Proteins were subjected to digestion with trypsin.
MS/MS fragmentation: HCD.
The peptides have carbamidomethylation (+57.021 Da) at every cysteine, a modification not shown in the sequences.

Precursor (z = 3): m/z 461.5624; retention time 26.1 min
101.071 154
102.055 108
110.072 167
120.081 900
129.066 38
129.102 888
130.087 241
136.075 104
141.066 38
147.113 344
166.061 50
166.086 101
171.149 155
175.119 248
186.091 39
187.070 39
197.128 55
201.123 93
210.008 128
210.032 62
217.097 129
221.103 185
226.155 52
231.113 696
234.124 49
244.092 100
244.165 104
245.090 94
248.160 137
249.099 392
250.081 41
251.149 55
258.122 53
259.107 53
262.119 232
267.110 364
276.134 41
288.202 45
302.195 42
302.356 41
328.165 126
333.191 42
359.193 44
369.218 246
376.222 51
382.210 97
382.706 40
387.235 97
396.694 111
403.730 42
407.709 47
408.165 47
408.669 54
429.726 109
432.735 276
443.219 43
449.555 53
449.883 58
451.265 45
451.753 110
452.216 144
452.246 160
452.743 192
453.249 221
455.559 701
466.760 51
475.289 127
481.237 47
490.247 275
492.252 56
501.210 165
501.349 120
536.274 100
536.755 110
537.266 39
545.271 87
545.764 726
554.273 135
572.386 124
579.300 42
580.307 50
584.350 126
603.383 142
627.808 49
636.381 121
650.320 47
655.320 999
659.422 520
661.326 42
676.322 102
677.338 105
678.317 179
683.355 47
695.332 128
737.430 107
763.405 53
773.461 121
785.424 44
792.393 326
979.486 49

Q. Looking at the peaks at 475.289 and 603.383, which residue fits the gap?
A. They sit 128.094 apart, and that matches lysine (K) (residue mass 128.095).

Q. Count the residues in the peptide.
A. Length: 11 residues.

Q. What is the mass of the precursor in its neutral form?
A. 1381.665 Da [(m/z − 1.00728) × 3].

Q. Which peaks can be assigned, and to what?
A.
147.113: y1+ +K
248.160: y2+ +T
376.222: y3+ +Q
475.289: y4+ +V
603.383: y5+ +K
302.195: y5++
763.405: y6+ +C
382.210: y6++
432.735: y7++ +T
979.486: y8+ +D
490.247: y8++
554.273: y9++ +Q
627.808: y10++ +F
276.134: b2+ +QF
129.102: y1-H2O+
130.087: y1-NH3+
359.193: y3-NH3+
481.237: y8-H2O++
545.271: y9-H2O++
545.764: y9-NH3++
258.122: b2-H2O+
259.107: b2-NH3+
501.210: b4-H2O+
101.071: a1+
455.559: prec-H2O+++
120.081: imm. F

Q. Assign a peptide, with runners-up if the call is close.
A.
  QFQDTCKVQTK, 99%

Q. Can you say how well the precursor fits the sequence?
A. Compared with the calculated m/z (461.5626), the error amounts to -0.5 ppm.